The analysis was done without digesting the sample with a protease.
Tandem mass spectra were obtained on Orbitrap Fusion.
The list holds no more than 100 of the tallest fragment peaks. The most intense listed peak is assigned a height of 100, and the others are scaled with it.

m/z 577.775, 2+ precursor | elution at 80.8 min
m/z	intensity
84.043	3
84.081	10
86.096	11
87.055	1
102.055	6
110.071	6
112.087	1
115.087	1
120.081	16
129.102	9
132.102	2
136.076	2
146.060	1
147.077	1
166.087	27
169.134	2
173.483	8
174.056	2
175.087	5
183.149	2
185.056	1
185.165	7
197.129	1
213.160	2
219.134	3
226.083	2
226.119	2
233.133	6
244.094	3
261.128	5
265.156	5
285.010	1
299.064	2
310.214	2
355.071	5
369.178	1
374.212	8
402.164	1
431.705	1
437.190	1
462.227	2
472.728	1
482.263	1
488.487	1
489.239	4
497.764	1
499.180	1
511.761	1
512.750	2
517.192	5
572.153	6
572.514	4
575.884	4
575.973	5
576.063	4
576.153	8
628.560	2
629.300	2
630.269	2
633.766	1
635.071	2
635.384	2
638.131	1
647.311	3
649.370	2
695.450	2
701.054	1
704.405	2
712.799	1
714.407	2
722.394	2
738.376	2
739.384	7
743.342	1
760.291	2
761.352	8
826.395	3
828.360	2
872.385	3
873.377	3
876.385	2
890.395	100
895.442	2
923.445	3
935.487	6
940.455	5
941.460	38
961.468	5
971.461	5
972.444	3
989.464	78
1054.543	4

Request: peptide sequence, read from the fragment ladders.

Charge 2+ and m/z 577.775 put the neutral mass of the precursor at 1153.535 Da.

b ions in order from the N-terminus, measured from a proton (1.007):
b2 261.128: +260.121 = tentatively L/I + M(+15.99), or P + Y, order unknown
b3 374.212: +113.084 = L/I
b4 489.239: +115.027 = D
b6 647.311: +158.072 = tentatively A + S, or G + T, order unknown
b7 761.352: +114.041 = N
b8 890.395: +129.043 = E
b9 989.464: +99.069 = V
The gap from the last b ion to the whole peptide (MH+, less water) is 147.07, which corresponds to F

The steps fix (260.121 Da)LD(158.072 Da)NEVF, where a mass stands for residues that they leave open. L stands for leucine or isoleucine, which have the same mass.

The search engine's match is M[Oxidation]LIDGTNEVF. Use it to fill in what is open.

The gap of 260.121 is M[Oxidation]L, calculated 260.119.
The gap of 158.072 is GT, calculated 158.069.
The peptide's calculated mass is 1153.533 Da.

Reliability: 99%
Annotation:
84.043	imm E-H2O
86.096	imm L/I
87.055	imm N
102.055	imm E
120.081	imm F
166.087	y1
197.129	b2-CH4SO
226.083	int(NE-H2O)
233.133	a2
244.094	int(NE)
261.128	b2
265.156	y2
310.214	b3-CH4SO
374.212	b3
402.164	int(GTNE)
482.263	b5-CH4SO
489.239	b4
629.300	b6-H2O
647.311	b6
743.342	b7-H2O
761.352	b7
826.395	b8-CH4SO
872.385	b8-H2O
890.395	b8
961.468	a9
971.461	b9-H2O
972.444	b9-NH3
989.464	b9